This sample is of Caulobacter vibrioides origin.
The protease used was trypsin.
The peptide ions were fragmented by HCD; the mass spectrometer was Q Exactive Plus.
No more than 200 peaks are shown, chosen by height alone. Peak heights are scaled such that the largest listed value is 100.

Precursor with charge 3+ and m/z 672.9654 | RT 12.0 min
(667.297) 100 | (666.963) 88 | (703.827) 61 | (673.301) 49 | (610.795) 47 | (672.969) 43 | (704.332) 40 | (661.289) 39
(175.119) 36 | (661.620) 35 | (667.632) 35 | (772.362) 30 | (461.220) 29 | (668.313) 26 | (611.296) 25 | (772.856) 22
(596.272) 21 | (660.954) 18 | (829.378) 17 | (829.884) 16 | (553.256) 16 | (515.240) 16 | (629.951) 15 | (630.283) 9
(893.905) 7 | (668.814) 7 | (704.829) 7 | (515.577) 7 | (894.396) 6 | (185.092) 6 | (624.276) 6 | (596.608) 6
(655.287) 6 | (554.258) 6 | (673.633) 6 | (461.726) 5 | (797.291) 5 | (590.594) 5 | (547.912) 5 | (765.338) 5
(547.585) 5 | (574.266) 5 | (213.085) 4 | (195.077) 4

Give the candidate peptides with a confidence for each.
1. ETENHADLADRASSETDR (very strong)

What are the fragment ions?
{"175.119": "y1", "213.085": "b2-H2O", "461.220": "y8++", "461.726": "y8++ isotope", "553.256": "y15+++", "596.272": "y16+++", "596.608": "y16+++ isotope", "610.795": "y11++", "611.296": "y11++ isotope", "629.951": "y17+++", "630.283": "y17+++ isotope", "666.963": "precursor-H2O+++", "667.297": "precursor-H2O+++ isotope", "667.632": "precursor-H2O+++ 2nd isotope", "668.313": "y12++", "668.814": "y12++ isotope", "672.969": "precursor+++", "673.301": "precursor+++ isotope", "673.633": "precursor+++ 2nd isotope", "703.827": "y13++", "704.332": "y13++ isotope", "704.829": "y13++ 2nd isotope", "765.338": "y7", "772.362": "y14++", "772.856": "y14++ isotope", "797.291": "b7", "829.378": "y15++", "829.884": "y15++ isotope", "893.905": "y16++"}